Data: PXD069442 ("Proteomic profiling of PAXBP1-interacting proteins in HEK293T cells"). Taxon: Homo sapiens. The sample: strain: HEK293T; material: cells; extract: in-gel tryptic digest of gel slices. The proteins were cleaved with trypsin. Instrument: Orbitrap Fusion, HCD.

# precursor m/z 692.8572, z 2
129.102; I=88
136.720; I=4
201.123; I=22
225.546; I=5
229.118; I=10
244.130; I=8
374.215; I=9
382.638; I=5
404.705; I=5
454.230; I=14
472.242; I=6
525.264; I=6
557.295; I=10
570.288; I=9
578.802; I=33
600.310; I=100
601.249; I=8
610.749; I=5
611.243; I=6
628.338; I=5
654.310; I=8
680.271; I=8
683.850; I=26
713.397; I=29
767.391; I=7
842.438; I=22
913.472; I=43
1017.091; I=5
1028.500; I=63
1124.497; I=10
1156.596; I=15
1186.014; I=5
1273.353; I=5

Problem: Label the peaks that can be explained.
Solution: 201.123: a2; 229.118: b2; 244.130: internal KD; 374.215: y4; 454.230: b4-18; 472.242: b4; 525.264: b5-18; 570.288: b11^2; 578.802: y11^2; 600.310: y6; 628.338: y12^2; 654.310: b6-18; 683.850: precursor-18^2; 713.397: y7; 767.391: b7-18; 842.438: y8; 913.472: y9; 1028.500: y10; 1156.596: y11

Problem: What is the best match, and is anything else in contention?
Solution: {"EVKDAEIPEGAAR": 0.99}

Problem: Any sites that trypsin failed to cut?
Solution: Yes, 1; the enzyme did not cut after K3.

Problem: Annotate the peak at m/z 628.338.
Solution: m/z 628.338 is assigned as y12^2, that is, the last 12 residues (VKDAEIPEGAAR), charge 2+.